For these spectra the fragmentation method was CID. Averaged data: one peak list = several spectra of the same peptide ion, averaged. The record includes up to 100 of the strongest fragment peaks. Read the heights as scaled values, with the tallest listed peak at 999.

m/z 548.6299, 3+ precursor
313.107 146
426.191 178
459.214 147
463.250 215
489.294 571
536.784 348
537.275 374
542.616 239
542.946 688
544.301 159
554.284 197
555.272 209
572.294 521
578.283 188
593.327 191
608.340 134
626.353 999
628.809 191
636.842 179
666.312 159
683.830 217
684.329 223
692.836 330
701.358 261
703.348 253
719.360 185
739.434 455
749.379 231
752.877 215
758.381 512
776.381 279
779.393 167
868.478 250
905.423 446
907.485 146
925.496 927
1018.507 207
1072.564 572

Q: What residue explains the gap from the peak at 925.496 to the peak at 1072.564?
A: The gap is 147.068, which matches phenylalanine (F), residue mass 147.068.

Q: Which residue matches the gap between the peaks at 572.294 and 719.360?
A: Observed difference: 147.066. Matching residue: phenylalanine (F). Residue mass: 147.068.

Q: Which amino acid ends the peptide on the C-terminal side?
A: K = lysine.

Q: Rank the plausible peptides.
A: KNESIFGELHTQIK (confidence 99%)

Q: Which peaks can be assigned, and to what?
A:
mz,ion
626.353,y5+
925.496,y8+
542.946,precursor-NH3+++
1072.564,y9+
489.294,y4+
572.294,b5+
758.381,y13++
739.434,y6+
905.423,b8+
536.784,y9++
692.836,b12++
776.381,b7+
701.358,y12++
868.478,y7+
542.616,precursor-H2O+++
749.379,b13++
684.329,b12-NH3++
683.830,b12-H2O++
463.250,y8++
555.272,b5-NH3+
1018.507,b9+
554.284,b5-H2O+
593.327,y10++
628.809,b11++
578.283,b10++
719.360,b6+
636.842,y11++
544.301,a5+
459.214,b4+
907.485,y8-H2O+
608.340,y5-H2O+